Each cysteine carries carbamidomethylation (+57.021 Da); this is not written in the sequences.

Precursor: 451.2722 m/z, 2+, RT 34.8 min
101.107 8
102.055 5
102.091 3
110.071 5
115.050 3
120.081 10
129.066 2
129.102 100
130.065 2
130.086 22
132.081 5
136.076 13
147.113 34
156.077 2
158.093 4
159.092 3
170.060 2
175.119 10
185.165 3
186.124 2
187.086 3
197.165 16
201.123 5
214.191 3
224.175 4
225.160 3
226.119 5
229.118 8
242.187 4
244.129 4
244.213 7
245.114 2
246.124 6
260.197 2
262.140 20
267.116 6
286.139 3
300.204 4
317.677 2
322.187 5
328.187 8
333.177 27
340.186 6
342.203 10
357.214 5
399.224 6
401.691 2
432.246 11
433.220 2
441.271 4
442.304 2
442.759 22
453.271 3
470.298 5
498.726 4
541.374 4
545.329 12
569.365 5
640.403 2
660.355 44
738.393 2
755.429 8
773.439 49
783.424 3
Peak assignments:
ion	m/z
y1	147.11
y2	262.14
y3	333.18
y4	432.25
y5	545.33
y6	660.36
y7	773.44
b2	242.19
b3	357.21
b4	470.30
b5	569.37
b6	640.40
b7	755.43
y1-H2O	129.10
y1-NH3	130.09
y2-H2O	244.13
y2-NH3	245.11
b2-H2O	224.18
b2-NH3	225.16
b3-NH3	340.19
b4-NH3	453.27
a1	101.11
a2	214.19
a4	442.30
a5	541.37
p-NH3^2	442.76
internal LD-CO	201.12
internal LD	229.12
internal VAD	286.14
internal DLV	328.19
internal LDL	342.20
internal DLVA	399.22
internal LDLV	441.27
Best candidate: KLDLVADK (high, 99%)
Modifications: none
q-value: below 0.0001
Species: Entamoeba histolytica

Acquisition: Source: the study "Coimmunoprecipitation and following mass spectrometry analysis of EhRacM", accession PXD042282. Sample origin: Entamoeba histolytica HM-1:IMSS. The proteins had been digested by trypsin. The instrument was Orbitrap Fusion Lumos.